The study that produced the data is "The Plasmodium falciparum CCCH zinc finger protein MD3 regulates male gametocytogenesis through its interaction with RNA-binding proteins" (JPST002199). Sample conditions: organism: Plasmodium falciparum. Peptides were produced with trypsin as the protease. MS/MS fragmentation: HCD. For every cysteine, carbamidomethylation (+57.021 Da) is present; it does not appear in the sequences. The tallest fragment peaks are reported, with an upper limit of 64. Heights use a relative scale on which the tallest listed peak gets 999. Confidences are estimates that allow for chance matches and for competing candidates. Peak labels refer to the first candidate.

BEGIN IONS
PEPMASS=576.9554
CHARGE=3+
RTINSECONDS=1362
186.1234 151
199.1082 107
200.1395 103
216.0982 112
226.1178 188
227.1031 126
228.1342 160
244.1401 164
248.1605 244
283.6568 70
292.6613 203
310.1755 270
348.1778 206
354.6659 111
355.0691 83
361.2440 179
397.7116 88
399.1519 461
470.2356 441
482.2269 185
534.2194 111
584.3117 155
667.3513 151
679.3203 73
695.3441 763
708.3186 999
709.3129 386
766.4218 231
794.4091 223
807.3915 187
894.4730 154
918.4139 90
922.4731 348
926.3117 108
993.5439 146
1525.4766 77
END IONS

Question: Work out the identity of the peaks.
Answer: 310.1755: y2+; 482.2269: y4+; 708.3186: y6+; 354.6659: y6++; 807.3915: y7+; 244.1401: b2+; 470.2356: b4+; 695.3441: b6+; 348.1778: b6++; 794.4091: b7+; 397.7116: b7++; 922.4731: b8+; 918.4139: y8-NH3+; 667.3513: a6+; 766.4218: a7+; 894.4730: a8+; 199.1082: PE-CO internal; 200.1395: QV-CO internal; 226.1178: PQ internal; 227.1031: PE internal; 228.1342: QV internal; 399.1519: PEGD internal

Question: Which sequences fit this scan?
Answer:
- SRPEPQVQVPEGDYK: firm

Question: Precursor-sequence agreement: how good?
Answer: Calc. m/z 576.9566, error -2.0 ppm.

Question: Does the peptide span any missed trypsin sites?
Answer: No.